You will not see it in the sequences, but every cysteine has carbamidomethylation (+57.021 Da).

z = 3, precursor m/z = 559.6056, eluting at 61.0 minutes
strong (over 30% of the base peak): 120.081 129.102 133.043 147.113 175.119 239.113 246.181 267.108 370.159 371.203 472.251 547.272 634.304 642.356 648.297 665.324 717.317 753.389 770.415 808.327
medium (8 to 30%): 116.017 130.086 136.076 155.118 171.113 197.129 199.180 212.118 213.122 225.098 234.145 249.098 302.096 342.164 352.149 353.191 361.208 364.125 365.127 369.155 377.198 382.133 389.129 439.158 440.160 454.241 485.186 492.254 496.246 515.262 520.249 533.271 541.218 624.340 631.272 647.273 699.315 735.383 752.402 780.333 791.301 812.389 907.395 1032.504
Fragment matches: 147.113 y(1) +K, 234.145 y(2) +S, 371.203 y(3) +H, 472.251 y(4) +T, 642.356 y(6) +GL, 770.415 y(7) +Q, 515.262 y(9)++ +CV, 155.118 b(1) +[+26.0157]-K, 533.271 b(4) +YNT, 648.297 b(5) +D, 808.327 b(6) +C, 907.395 b(7) +V, 129.102 y(1)-H2O, 130.086 y(1)-NH3, 353.191 y(3)-H2O, 454.241 y(4)-H2O, 624.340 y(6)-H2O, 752.402 y(7)-H2O, 753.389 y(7)-NH3, 377.198 y(7)-NH3++, 631.272 b(5)-NH3, 791.301 b(6)-NH3, 780.333 a(6), 133.043 imm C(cam), 136.076 imm Y
Best candidate: [+26.0157]-KYNTDCVQGLTHSK
Probability: 80%
Runners-up: none of these, probability 20%

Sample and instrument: The sample was obtained from Mus musculus. The peptides result from digestion with trypsin. Analysis was carried out on Q Exactive Plus.